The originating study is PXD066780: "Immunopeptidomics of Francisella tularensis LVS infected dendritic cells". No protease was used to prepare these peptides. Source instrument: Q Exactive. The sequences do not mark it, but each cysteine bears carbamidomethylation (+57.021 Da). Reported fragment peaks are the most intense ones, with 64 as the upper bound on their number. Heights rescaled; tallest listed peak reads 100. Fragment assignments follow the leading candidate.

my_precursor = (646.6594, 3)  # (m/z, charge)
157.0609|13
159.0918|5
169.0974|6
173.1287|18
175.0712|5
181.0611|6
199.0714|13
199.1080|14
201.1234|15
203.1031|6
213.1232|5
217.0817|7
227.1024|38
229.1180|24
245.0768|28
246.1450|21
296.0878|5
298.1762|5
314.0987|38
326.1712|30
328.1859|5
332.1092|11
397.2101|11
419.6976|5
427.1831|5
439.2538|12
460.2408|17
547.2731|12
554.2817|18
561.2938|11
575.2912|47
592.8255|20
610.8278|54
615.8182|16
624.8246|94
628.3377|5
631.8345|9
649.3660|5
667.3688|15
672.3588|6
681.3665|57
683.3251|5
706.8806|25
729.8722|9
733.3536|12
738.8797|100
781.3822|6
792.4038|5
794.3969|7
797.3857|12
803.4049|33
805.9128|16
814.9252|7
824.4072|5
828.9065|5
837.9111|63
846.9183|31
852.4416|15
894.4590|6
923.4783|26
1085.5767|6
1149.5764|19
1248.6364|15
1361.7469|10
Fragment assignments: 246.1450 y2, 852.4416 b7, 923.4783 b8, 1149.5764 b10, 575.2912 b10²⁺, 1248.6364 b11, 624.8246 b11²⁺, 681.3665 b12²⁺, 738.8797 b13²⁺, 803.4049 b14²⁺, 846.9183 b15²⁺, 229.1180 y2-NH3, 1085.5767 b10-CH4SO, 615.8182 b11-H2O²⁺, 672.3588 b12-H2O²⁺, 729.8722 b13-H2O²⁺, 794.3969 b14-H2O²⁺, 837.9111 b15-H2O²⁺, 894.4590 b16-H2O²⁺, 169.0974 int(AP), 173.1287 int(SL-CO), 199.0714 int(ES-H2O), 199.1080 int(PE-CO), 201.1234 int(SL), 217.0817 int(ES), 227.1024 int(PE), 245.0768 int(DE), 314.0987 int(DES-H2O), 326.1712 int(PEV), 328.1859 int(VLD), 332.1092 int(DES), 397.2101 int(APEV), 439.2538 int(PEVL), 554.2817 int(PEVLD), 683.3251 int(PEVLDE)
Leading candidate: VGTKRYM[+15.9949]APEVLDESLN
Confidence: very high, 99%
Modifications: oxidation on M7 | Elemental formula: C83H136N22O29S | Mass error: -0.0 ppm | Matched intensity: 74% | Bonds covered: 8 of 16 | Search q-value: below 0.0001 | Protein's organism: Mus musculus | Neutral mass: 1936.956 Da | Residues whose order the peaks leave open: V1-M7, P9-E10, L16-N17